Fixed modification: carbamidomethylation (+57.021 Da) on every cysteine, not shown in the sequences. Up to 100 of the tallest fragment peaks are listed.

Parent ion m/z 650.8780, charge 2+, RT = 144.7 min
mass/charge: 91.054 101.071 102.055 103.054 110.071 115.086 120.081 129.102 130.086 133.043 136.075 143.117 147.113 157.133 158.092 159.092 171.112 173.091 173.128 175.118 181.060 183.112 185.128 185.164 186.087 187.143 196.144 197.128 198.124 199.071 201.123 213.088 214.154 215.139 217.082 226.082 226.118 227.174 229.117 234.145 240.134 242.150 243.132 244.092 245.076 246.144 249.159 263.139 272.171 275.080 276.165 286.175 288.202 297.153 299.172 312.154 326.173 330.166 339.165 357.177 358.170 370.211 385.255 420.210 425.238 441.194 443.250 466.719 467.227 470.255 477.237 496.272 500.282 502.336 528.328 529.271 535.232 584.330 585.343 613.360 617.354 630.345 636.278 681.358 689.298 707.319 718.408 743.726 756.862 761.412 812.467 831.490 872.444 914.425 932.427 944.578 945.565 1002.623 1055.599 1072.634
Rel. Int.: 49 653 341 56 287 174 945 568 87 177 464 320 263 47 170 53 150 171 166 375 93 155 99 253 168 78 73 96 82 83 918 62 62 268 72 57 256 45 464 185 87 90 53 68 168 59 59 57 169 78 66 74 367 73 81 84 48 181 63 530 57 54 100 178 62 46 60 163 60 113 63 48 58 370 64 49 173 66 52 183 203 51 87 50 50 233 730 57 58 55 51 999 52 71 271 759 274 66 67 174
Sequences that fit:
* DLQLLTDIITR [99%]
Modifications: none; Formula: C57H101N15O19; Explained intensity: 39%; Backbone bonds with an ion: 8 of 10; Source protein: RNA helicase (MEDL_41986, A0A8S3TFI1); Position in protein: 504-514; Protein's organism: Mytilus edulis; Neutral mass: 1299.741 Da; Stretches of unproven order: D1-L2
Explained peaks:
- y1, 175.12
- y2, 276.17
- y4, 502.34
- y5, 617.35
- y6, 718.41
- y7, 831.49
- y8, 944.58
- y9, 1072.63
- b2, 229.12
- b3, 357.18
- b4, 470.26
- y1-NH3, 158.09
- y9-NH3, 1055.60
- b3-H2O, 339.17
- a2, 201.12
- int LTD-H2O, 312.15
- int LTD, 330.17
- int LLTD, 443.25
- immonium Q, 101.07

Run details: Species sampled: Mytilus edulis. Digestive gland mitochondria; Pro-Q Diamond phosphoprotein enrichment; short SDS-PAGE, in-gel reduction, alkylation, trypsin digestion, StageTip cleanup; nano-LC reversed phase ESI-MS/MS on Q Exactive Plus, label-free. Sample conditions: material: digestive gland mitochondria; extract: phosphoprotein enrichment; treatment: normoxic control. Cleavage enzyme: trypsin.